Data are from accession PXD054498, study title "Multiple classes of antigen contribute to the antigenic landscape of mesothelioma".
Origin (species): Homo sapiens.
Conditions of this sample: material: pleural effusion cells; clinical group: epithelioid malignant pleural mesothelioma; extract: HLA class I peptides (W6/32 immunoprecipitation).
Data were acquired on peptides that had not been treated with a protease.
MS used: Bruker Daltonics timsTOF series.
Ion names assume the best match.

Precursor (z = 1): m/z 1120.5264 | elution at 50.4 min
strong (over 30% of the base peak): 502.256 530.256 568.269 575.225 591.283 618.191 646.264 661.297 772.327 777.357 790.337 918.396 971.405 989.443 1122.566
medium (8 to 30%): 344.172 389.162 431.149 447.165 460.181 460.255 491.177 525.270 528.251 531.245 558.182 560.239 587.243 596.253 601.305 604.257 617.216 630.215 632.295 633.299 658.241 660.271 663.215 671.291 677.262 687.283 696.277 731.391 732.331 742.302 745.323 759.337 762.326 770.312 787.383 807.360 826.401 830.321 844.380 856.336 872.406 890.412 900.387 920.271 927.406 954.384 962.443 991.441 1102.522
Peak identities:
b8+	989.443
b5+	661.297
b6+	790.337
b7+	918.396
b4+	530.256
int WMEQ	575.225
y6+	777.357
y5+	591.283
b8-H2O+	971.405
b6-H2O+	772.327
a4+	502.256
int MEQA	460.181
a5+	633.299
y6-H2O+	759.337
b7-H2O+	900.387
parent-H2O+	1102.522
int WME	447.165
y7+	890.412
y4+	460.255
y7-H2O+	872.406
b3+	344.172
Peptide call: TELWMEQAL
P(correct): 0.99
Could also be: none
Modifications: none
Molecular formula: C50H77N11O16S
Explained intensity: 49%
Bonds covered: 7 of 8
Precursor neutral mass: 1119.519 Da
Residues the ladder does not order: T1-E2